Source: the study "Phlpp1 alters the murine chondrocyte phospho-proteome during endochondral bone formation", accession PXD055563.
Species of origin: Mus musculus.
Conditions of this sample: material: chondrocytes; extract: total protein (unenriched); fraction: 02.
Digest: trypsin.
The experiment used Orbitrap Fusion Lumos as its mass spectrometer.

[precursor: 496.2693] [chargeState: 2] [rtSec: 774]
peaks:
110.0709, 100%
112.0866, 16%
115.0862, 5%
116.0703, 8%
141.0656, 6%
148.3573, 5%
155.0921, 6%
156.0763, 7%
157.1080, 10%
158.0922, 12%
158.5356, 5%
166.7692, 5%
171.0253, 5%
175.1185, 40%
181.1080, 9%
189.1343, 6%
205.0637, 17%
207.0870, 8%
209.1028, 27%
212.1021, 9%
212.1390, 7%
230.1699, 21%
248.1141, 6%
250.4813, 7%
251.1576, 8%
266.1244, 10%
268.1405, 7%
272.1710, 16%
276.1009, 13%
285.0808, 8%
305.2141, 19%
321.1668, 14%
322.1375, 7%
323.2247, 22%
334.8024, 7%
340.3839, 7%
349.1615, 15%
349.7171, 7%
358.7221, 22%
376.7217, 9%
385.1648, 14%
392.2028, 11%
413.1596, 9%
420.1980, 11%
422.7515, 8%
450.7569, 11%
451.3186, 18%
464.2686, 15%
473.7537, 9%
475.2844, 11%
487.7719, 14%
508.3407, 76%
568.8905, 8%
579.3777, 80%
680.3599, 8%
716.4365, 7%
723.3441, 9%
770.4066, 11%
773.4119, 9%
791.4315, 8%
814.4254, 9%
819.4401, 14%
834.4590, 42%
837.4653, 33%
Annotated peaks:
ion	m/z
imm(H)	110.0709
b2-CH4SO	141.0656
b2	205.0637
b3-CH4SO	212.1021
internal GAH	266.1244
b3	276.1009
intact tag	305.2141
b4-CH4SO	349.1615
y4^2+	358.7221
a4	385.1648
b4	413.1596
b5-CH4SO	420.1980
y6^2+	422.7515
y1	451.3186
precursor-CH4SO^2+	464.2686
y2	508.3407
y3	579.3777
y4	716.4365
Call: M[+15.9949]GAHAGK[+304.2071], probability 0.99
Modified residues: oxidation on M1 and a TMTpro tag on K7; Mass error: -0.1 ppm; Share of listed intensity explained: 46%; From protein: Pre-mRNA-splicing factor RBM22 (Rbm22, Q8BHS3); Species: Mus musculus; Neutral mass: 990.524 Da